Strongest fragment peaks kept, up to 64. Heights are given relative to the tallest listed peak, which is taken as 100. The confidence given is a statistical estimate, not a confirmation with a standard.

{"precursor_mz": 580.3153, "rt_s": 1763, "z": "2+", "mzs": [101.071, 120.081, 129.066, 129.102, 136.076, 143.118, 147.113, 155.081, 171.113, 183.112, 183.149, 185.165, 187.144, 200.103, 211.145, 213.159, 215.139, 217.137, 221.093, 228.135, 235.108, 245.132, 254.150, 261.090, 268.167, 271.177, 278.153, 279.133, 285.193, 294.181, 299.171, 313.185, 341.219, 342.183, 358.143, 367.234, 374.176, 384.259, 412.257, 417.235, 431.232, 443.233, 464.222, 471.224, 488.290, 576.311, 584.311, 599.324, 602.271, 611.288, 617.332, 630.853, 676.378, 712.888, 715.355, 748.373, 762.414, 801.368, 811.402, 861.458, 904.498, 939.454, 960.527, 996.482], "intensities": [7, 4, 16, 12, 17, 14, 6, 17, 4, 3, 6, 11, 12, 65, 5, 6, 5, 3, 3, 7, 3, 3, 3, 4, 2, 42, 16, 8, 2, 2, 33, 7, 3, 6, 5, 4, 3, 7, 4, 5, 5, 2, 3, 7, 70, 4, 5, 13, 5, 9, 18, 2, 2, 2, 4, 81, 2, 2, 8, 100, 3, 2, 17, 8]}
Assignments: a2 101.071 | b2 129.066 | y1-H2O 129.102 | internal AV-CO 143.118 | y1 147.113 | internal AV 171.113 | internal PI-CO 183.149 | internal VI-CO 185.165 | b3 200.103 | internal PI 211.145 | internal VI 213.159 | internal IM-CO 217.137 | internal GAV 228.135 | internal IM 245.132 | internal ME 261.090 | a4 271.177 | y2 278.153 | b4 299.171 | internal GAVI 341.219 | internal PIM 342.183 | internal MEP 358.143 | internal IME 374.176 | a5 384.259 | b5 412.257 | y7++ 431.232 | internal IMEP 471.224 | y4 488.290 | y5-H2O 599.324 | y5 617.332 | y6 748.373 | y7 861.458 | y8 960.527
Peptide matches:
1. AGAVIMEPIMK, very high, 99%
Mods: none; Formula: C51H90N12O14S2; Calculated mass: 1158.6141 Da; Share of listed intensity explained: 79%; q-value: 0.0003; Species: Cellulophaga lytica; Peptide ends: one end was not made by the enzyme; Order not fixed by the main ion series: A1-G2, P8-I9

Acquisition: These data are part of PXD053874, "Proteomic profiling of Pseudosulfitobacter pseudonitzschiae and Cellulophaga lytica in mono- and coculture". Species listed for the study: Cellulophaga lytica and Pseudosulfitobacter pseudonitzschiae. Experimental condition: material: cells from agar colonies; medium: RMAR agar (1.2% agar). Digestion enzyme: trypsin. Mass spectrometer Orbitrap Exploris 480, fragmentation HCD.